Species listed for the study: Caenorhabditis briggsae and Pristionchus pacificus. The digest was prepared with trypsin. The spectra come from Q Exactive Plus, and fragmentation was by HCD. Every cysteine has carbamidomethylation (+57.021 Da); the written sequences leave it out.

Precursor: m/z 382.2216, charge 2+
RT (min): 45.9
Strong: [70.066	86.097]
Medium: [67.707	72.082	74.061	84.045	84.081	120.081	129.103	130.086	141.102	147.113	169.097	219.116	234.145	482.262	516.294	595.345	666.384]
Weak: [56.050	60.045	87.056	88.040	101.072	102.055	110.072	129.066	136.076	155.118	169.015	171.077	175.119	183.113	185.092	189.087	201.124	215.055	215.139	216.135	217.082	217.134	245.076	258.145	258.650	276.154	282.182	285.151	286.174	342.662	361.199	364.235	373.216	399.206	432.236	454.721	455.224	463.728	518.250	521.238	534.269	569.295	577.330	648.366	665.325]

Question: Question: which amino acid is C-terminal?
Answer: Lysine, written K.

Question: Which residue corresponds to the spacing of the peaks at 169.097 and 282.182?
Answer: The match is leucine or isoleucine (L/I): gap 113.085, residue mass 113.084.

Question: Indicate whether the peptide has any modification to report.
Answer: No.

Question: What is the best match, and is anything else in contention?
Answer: PALTFSK
Assignment confidence: probable, 95%

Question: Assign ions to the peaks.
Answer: [(60.045, "immonium S"), (70.066, "immonium P"), (74.061, "immonium T"), (84.081, "immonium K-NH3"), (86.097, "immonium L/I"), (120.081, "immonium F"), (129.103, "y1-H2O"), (130.086, "y1-NH3"), (141.102, "a2"), (147.113, "y1"), (169.097, "b2"), (215.139, "int(LT)"), (216.135, "y2-H2O"), (234.145, "y2"), (282.182, "b3"), (286.174, "int(ALT)"), (373.216, "p-H2O^2"), (482.262, "y4"), (577.330, "y5-H2O"), (595.345, "y5"), (648.366, "y6-H2O"), (666.384, "y6")]

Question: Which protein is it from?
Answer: Medium-chain specific acyl-CoA dehydrogenase, mitochondrial (WBGene00095428, A0A454XRX1, Pristionchus pacificus), residues 5 to 11.

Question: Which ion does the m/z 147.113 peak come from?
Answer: The annotation at m/z 147.113 is y1, which stands for the last residue (K), charge 1+.